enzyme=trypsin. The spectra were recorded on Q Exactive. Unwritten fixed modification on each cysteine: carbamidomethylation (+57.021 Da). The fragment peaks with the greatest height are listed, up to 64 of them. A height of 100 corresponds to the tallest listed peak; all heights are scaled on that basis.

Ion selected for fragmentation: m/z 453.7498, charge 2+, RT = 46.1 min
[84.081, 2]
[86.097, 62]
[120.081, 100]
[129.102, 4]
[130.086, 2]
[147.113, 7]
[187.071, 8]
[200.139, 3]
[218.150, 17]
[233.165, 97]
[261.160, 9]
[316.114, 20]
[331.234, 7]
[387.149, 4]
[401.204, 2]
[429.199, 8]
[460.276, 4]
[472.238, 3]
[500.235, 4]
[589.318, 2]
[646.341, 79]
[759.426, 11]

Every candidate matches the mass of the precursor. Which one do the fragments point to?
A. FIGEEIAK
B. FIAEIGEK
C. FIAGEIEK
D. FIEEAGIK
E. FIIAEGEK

A, peptide FIGEEIAK.

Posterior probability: 0.99
Annotated peaks:
- y1, 147.113
- y2, 218.150
- y3, 331.234
- y4, 460.276
- y5, 589.318
- y6, 646.341
- y7, 759.426
- b2, 261.160
- y1-18, 129.102
- y1-17, 130.086
- y2-18, 200.139
- a2, 233.165
- int. GE, 187.071
- int. GEE, 316.114
- int. IGEE, 429.199
- immonium K-17, 84.081
- immonium L/I, 86.097
- immonium F, 120.081